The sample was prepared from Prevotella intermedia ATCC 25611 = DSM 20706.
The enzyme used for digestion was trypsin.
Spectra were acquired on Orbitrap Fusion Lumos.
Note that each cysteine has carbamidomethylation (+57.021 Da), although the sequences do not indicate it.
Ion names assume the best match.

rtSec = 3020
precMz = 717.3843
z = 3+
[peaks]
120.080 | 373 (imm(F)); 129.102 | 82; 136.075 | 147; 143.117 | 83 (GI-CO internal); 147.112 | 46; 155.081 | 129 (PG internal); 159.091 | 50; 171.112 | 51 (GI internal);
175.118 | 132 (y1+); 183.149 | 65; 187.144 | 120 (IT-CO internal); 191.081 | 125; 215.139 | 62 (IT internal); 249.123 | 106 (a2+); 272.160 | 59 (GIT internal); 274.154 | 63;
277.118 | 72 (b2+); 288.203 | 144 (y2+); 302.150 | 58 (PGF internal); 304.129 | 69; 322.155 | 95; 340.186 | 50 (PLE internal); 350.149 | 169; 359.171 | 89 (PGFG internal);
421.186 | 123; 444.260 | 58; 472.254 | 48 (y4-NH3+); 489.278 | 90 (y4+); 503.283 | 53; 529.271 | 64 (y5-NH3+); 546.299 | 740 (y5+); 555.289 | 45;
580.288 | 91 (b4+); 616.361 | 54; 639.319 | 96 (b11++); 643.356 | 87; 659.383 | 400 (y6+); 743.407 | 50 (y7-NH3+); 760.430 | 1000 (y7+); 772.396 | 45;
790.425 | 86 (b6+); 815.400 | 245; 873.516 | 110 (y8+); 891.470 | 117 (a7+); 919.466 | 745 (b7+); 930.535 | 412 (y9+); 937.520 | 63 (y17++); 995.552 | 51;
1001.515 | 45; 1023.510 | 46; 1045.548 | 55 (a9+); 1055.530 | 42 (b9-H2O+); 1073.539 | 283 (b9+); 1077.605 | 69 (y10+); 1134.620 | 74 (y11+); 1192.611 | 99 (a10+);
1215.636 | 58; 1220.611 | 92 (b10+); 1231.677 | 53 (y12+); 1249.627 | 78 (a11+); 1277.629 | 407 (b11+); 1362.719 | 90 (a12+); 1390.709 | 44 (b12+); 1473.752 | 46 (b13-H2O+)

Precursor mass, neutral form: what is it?
Using (m/z − 1.00728) × 3, the mass is 2149.131 Da.

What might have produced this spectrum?
FEFRPLEPGFGITIGNSLR
Estimated probability: 0.99
Probable second peptide in the scan: YWAVPGMEGYEHILGGLEK (3+), giving y1+ 147.112, b2+ 350.149, b3+ 421.186, y5+ 503.283, y9+ 995.552, y11+ 1215.636